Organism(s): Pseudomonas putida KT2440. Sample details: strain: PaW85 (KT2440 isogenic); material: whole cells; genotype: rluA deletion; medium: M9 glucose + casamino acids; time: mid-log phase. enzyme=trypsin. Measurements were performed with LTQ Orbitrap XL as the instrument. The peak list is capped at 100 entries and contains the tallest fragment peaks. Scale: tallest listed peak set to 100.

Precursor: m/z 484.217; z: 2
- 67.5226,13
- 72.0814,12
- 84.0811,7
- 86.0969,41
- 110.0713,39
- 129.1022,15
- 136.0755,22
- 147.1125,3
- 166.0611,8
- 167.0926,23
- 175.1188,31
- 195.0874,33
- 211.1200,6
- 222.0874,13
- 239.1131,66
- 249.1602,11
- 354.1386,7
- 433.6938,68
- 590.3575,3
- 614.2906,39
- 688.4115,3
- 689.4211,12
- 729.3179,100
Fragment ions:
110.0713: immonium H
136.0755: immonium Y
175.1188: y1
211.1200: a2
239.1131: b2
354.1386: b3
433.6938: y6++
614.2906: y4
729.3179: y5
Proposed peptide: THDFYER (confident, 98%)
PTMs: none
Monoisotopic mass: 966.4195 Da
Explained intensity: 66%
Backbone bonds with an ion: 4 of 6
Protein match: Conserved inner membrane protein (dedA, Q88QF4)
Protein positions: 113-119
Precursor neutral mass: 966.419 Da
Residues the ladder does not order: F4-E6